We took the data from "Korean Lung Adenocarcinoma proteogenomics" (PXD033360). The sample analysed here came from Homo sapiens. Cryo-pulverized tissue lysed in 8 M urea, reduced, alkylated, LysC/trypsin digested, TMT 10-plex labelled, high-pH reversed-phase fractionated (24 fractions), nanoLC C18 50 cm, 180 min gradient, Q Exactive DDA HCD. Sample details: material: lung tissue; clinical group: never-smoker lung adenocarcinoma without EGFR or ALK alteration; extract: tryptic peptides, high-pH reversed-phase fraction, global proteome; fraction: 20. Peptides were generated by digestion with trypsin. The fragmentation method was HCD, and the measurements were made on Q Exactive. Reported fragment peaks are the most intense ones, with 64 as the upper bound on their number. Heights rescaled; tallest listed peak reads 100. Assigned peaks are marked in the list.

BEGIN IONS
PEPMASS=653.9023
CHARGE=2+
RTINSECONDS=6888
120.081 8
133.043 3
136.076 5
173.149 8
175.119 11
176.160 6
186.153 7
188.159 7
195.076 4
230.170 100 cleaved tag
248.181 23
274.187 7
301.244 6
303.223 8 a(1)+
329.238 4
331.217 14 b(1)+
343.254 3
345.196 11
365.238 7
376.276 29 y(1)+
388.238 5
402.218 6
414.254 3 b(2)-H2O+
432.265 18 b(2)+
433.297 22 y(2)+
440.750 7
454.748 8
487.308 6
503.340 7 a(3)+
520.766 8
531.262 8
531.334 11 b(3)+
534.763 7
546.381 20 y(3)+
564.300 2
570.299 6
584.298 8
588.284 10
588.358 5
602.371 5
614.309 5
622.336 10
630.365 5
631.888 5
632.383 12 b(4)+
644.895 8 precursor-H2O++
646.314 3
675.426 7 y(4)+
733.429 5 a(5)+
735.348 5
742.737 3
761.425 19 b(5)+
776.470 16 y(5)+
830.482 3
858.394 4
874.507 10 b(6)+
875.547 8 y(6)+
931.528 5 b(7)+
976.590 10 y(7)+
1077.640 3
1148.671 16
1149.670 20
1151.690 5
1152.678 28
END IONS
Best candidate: (+229.16)-TTVTEIGK(+229.16) (confidence 99%)
Modifications: a TMT 6/10/11-plex tag on the N-terminus and a TMT 6/10/11-plex tag on K8; Chemical formula: C52[13C]8H105N11[15N]2O18; Mass error: -0.7 ppm; Share of listed intensity explained: 51%; Protein: Coatomer subunit alpha (COPA, P53621); Taxon: Homo sapiens; Order not shown by the fragments: none